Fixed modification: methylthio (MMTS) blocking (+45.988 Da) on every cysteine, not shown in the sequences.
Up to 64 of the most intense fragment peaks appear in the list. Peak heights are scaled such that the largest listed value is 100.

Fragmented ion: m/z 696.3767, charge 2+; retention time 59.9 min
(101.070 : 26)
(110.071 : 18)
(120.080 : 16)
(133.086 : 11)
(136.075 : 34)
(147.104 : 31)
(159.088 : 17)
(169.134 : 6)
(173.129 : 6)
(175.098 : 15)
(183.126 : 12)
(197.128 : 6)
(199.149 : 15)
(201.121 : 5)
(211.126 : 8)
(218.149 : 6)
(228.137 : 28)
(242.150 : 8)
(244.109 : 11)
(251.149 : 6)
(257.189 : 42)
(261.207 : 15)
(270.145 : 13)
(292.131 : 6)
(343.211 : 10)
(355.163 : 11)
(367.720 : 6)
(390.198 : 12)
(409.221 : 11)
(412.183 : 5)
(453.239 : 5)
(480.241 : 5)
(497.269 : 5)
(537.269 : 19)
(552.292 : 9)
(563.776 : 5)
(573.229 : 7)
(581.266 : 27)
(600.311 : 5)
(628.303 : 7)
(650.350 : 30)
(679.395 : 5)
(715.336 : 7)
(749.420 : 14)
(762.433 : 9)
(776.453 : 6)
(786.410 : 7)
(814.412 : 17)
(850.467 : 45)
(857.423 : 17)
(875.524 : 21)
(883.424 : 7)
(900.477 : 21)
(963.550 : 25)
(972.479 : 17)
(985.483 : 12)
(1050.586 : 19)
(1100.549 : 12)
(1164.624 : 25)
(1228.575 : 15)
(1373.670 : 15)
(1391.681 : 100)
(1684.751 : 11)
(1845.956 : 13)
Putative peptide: INNSLTVLFNEK, confident, 99%
Mods: none
Formula: C62H102N16O20
Monoisotopic mass: 1390.7456 Da
Error: -4.9 ppm
Bond coverage: 8 of 11
Order not fixed by the main ion series: I1-N2, N10-K12
Explained peaks: 120.080 -> Imm-F; 228.137 -> b2; 390.198 -> y3; 412.183 -> b4-NH3; 537.269 -> y4; 650.350 -> y5; 749.420 -> y6; 850.467 -> y7; 963.550 -> y8; 1050.586 -> y9; 1164.624 -> y10

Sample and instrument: Source organism: Acipenser baerii. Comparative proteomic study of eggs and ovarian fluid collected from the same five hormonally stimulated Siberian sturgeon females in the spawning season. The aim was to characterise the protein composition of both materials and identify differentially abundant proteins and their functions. The sample was digested using trypsin. Tandem mass spectra were obtained on Orbitrap Exploris 480.